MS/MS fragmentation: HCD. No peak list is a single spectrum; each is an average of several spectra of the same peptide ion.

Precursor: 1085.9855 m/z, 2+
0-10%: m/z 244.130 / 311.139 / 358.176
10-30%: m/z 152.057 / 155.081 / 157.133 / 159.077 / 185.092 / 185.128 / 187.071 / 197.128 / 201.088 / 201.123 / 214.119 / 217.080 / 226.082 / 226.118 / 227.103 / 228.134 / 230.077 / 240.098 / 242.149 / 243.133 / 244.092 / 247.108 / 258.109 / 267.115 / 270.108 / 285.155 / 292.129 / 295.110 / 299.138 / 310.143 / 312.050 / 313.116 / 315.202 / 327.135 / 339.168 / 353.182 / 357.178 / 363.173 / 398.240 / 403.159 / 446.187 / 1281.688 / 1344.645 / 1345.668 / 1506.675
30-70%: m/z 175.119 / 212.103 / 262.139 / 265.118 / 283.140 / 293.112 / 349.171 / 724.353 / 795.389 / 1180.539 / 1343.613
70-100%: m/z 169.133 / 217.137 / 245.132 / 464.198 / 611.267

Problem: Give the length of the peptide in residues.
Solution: Its length is 18 residues.

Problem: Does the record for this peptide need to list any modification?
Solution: Yes. Modification list: deamidation on N15.

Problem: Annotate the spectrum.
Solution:
262.139: y2
349.171: y3
464.198: y4
611.267: y5
724.353: y6
795.389: y7
1180.539: y11
1343.613: y12
1506.675: y13
245.132: b2
244.130: y2-H2O
446.187: y4-H2O
217.137: a2
285.155: internal NVA
398.240: internal NVAL

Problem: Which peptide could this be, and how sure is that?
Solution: LMYEQYYGDNVALFN(deam)SDK
Chance of being right: 0.99

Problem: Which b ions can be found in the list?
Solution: b2.

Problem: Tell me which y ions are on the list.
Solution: y2, y3, y4, y5, y6, y7, y11, y12 and y13.

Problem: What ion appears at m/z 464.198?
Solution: The peak at m/z 464.198 is assigned to y4, which represents the last 4 residues (NSDK), charge 1+.